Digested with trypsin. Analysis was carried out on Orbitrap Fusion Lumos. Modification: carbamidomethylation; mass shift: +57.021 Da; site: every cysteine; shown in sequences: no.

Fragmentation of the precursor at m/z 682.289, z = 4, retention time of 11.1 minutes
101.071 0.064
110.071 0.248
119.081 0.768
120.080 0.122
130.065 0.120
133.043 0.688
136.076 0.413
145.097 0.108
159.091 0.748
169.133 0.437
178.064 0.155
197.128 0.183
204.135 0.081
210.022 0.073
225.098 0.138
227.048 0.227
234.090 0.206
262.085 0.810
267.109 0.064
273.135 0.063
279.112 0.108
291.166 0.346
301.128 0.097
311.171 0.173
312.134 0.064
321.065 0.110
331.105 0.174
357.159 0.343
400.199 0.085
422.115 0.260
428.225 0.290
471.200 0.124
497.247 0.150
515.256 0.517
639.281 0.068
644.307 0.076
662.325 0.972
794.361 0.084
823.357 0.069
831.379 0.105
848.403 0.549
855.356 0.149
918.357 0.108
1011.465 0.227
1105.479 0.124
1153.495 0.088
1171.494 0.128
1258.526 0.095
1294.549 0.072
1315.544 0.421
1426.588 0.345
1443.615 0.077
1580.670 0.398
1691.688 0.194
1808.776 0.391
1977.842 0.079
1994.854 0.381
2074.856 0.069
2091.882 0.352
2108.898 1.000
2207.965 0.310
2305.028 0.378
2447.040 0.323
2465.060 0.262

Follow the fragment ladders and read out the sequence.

Neutral precursor mass: 2725.127 Da, from m/z 682.289 at charge 4+.

y-ion ladder, read starting at the C-terminus, from H2O plus a proton (19.018):
y2 204.135: +185.117 = a gap consistent with G + K
y3 291.166: +87.031 = S
y4 428.225: +137.059 = H
y5 515.256: +87.031 = S
y6 662.325: +147.069 = F
y7 848.403: +186.078 = W
y8 1011.465: +163.062 = Y
y9 1171.494: +160.029 = C(+57.02)
y10 1258.526: +87.032 = S
y11 1315.544: +57.018 = G
y12 1443.615: +128.071 = Q
y13 1580.670: +137.055 = H
y15 1808.776: +228.106 = a gap consistent with D + L/I, or E + V, or M + P
y16 1994.854: +186.078 = W
y17 2108.898: +114.044 = N
y18 2207.965: +99.067 = V
y19 2305.028: +97.063 = P
y20 2465.060: +160.032 = C(+57.02)
Gap from the last y ion to MH+: 261.07 = a gap consistent with C(+57.02) + T, or M(+15.99) + N

Series: b; read from: N-terminus; start: a proton (1.007):
b2 262.085: +261.078 = a gap consistent with C(+57.02) + T, or M(+15.99) + N
b3 422.115: +160.030 = C(+57.02)
b ion 918.357: +496.242 = a stretch of undetermined residues

Partial sequence: [261.078 Da]CPVNW[228.106 Da]HQGSCYWFSHS[185.117 Da].

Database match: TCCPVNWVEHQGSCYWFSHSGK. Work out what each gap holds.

- TC(+57.02): calculated 261.078, observed 261.078
- VE: calculated 228.111, observed 228.106
- GK: calculated 185.116, observed 185.117
Peptide mass: 2725.126 Da (calculated).

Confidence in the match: 99%
Peaks accounted for:
y(2)+: 204.14
y(3)+: 291.17
y(4)+: 428.23
y(5)+: 515.26
y(6)+: 662.33
y(7)+: 848.40
y(8)+: 1011.47
y(9)+: 1171.49
y(10)+: 1258.53
y(11)+: 1315.54
y(12)+: 1443.62
y(13)+: 1580.67
y(14)++: 855.36
y(15)+: 1808.78
y(16)+: 1994.85
y(17)+: 2108.90
y(18)+: 2207.97
y(19)+: 2305.03
y(20)+: 2465.06
b(2)+: 262.09
b(3)+: 422.12
b(7)+: 918.36
y(5)-H2O+: 497.25
y(7)-NH3+: 831.38
y(9)-H2O+: 1153.50
y(12)-NH3+: 1426.59
y(14)-H2O+: 1691.69
y(16)-NH3+: 1977.84
y(17)-NH3+: 2091.88
y(20)-H2O+: 2447.04
a(2)+: 234.09
PV-CO internal: 169.13
PV internal: 197.13
SH internal: 225.10
EH internal: 267.11
NW-CO internal: 273.14
NW internal: 301.13
PVN internal: 311.17
CC internal: 321.07
CPV internal: 357.16
VNW internal: 400.20
CPVN internal: 471.20
Imm-Q: 101.07
Imm-H: 110.07
Imm-F: 120.08
Imm-C(cam): 133.04
Imm-Y: 136.08
Imm-W: 159.09